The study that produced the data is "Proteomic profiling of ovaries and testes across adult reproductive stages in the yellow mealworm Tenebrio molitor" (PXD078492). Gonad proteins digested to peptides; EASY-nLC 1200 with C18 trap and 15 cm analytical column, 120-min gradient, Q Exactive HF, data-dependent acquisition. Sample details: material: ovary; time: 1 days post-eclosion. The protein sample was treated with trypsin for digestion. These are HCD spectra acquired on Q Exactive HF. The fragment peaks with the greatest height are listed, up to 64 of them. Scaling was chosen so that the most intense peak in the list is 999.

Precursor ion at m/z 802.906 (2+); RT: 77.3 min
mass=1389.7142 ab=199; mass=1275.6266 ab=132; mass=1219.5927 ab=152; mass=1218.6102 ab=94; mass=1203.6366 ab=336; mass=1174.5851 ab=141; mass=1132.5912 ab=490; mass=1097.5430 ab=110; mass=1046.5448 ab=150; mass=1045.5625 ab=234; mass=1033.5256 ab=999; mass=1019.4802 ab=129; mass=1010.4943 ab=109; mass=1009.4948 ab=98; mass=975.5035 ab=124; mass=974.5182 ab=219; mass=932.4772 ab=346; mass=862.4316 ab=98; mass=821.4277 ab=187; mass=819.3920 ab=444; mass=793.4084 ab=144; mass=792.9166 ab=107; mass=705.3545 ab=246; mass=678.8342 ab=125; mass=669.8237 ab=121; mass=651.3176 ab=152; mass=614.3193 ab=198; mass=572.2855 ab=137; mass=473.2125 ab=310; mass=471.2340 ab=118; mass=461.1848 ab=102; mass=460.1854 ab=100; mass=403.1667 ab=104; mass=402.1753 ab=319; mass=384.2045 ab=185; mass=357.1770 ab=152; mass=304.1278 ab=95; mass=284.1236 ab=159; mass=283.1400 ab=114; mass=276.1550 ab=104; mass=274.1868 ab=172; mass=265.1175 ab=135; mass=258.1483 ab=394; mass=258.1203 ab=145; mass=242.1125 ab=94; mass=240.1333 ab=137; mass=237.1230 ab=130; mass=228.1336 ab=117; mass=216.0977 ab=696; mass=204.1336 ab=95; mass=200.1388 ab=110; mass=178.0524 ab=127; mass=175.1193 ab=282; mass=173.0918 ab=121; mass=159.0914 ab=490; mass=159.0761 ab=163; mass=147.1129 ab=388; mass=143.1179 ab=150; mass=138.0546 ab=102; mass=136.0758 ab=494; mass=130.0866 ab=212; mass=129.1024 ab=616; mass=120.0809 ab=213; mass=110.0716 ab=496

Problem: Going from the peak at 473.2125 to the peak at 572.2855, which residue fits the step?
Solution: A residue mass of 99.0684, that of valine (V), matches the observed gap of 99.0730.

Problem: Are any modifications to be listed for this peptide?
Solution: No, there is none to report.

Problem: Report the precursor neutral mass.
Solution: Evaluating 2 × (m/z − 1.00728) gives 1603.797 Da.

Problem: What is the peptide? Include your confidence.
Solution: SQWAVTLNGSSAEVR
Est. probability: 0.99
Next best: none

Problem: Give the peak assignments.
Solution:
175.1193 y1
274.1868 y2
705.3545 y7
819.3920 y8
932.4772 y9
1033.5256 y10
1132.5912 y11
1203.6366 y12
1389.7142 y13
216.0977 b2
402.1753 b3
473.2125 b4
572.2855 b5
159.0914 immonium W

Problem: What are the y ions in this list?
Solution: y1, y2, y7, y8, y9, y10, y11, y12 and y13.

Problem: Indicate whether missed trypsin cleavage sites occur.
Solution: None were missed.

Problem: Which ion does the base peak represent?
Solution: The peak at m/z 1033.5256 comes from y10, that is, the last 10 residues (TLNGSSAEVR), charge 1+.

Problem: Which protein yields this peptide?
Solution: F-actin-capping protein subunit alpha (GEV33_006573, A0A8J6LD36), residues 226 to 240.